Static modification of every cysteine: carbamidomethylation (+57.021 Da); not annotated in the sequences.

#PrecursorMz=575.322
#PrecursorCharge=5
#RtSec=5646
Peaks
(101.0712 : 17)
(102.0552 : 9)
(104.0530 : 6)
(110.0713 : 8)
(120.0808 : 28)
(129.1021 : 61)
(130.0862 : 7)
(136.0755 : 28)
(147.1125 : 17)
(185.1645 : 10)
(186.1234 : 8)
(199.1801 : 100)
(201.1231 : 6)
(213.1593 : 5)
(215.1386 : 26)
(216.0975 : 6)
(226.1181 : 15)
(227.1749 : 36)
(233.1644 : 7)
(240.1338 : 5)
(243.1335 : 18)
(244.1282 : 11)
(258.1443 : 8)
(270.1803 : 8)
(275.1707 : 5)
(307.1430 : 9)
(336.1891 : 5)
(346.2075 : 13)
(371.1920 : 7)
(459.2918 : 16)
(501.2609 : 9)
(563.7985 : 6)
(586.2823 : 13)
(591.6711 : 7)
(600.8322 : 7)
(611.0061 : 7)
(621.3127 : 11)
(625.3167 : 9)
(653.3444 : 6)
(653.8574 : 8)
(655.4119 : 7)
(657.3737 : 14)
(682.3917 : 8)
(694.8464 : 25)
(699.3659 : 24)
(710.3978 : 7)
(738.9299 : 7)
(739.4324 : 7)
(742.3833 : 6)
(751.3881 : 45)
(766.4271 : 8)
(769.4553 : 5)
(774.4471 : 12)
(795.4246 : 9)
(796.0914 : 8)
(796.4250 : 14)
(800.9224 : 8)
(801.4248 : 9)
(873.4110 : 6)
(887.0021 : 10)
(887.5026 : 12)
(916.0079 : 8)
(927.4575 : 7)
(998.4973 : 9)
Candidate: LILEQMQKDPQALSEHLKNPVIAQK via the M+1 peak (90%)
Modified residues: none; Formula: C127H215N35O38S; Cleavages seen: 11 of 24; Order taken from the database: L3-D9, P10-Q11, S14-K18, P20-V21
Peak labels: {"147.1125": "y1", "275.1707": "y2", "346.2075": "y3", "459.2918": "y4", "655.4119": "y6", "769.4553": "y7", "682.3917": "y12²⁺", "738.9299": "y13²⁺", "774.4471": "y14²⁺", "887.0021": "y16²⁺", "591.6711": "y16³⁺", "227.1749": "b2", "129.1021": "y1-H2O", "130.0862": "y1-NH3", "258.1443": "y2-NH3", "199.1801": "a2", "371.1920": "int(LEQ)", "101.0712": "Imm-Q", "102.0552": "Imm-E", "104.0530": "Imm-M", "110.0713": "Imm-H", "739.4324": "y13²⁺+i", "887.5026": "y16²⁺+i"}

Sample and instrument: Sampled organism(s): Homo sapiens. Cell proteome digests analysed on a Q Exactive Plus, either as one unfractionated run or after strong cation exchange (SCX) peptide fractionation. The sample: method: strong cation exchange fractionation; extract: strong cation exchange peptide fraction; fraction: SCX fraction X. Proteolysis was carried out with trypsin. Fragment ions were generated by HCD.